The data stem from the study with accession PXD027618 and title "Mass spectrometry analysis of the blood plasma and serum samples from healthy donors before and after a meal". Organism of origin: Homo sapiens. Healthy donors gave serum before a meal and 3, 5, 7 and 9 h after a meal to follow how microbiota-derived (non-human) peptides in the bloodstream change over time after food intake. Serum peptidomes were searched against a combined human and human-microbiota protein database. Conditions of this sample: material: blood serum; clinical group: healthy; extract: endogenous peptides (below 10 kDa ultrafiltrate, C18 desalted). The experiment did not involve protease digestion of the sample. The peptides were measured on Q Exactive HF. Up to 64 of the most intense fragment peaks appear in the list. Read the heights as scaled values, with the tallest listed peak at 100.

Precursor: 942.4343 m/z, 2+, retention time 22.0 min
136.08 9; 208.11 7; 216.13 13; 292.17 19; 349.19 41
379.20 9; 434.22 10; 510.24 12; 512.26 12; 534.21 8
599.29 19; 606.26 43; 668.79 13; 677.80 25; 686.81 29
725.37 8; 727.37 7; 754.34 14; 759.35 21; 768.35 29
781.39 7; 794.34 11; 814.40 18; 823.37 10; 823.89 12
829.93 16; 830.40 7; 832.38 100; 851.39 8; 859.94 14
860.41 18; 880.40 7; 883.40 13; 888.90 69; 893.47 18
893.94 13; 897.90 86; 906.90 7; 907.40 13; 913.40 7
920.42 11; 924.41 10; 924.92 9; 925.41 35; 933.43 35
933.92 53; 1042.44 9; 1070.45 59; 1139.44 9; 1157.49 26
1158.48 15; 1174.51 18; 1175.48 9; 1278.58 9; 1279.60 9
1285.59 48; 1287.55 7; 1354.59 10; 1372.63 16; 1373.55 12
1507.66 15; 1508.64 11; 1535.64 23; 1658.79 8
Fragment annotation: 832.38 (b14^2), 897.90 (b15^2), 888.90 (b15-H2O^2), 1070.45 (b9), 933.92 (precursor-NH3^2), 1285.59 (b11), 606.26 (b5), 349.19 (y3), 933.43 (precursor-H2O^2), 686.81 (b12^2), 768.35 (b13^2), 1157.49 (b10), 677.80 (b12-H2O^2), 759.35 (b13-H2O^2), 292.17 (internal YK), 599.29 (y5), 814.40 (y7), 1372.63 (b12), 216.13 (internal SK), 512.26 (y4), 510.24 (internal SYKM), 823.89 (b14-NH3^2), 794.34 (b7), 434.22 (b3), 1354.59 (b12-H2O), 379.20 (internal KSY), 136.08 (imm Y)
Best match: YNRGDSTFESKSYKMA - firm
PTMs: none
Bond coverage: 10 of 15
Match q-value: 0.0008
Organism: Homo sapiens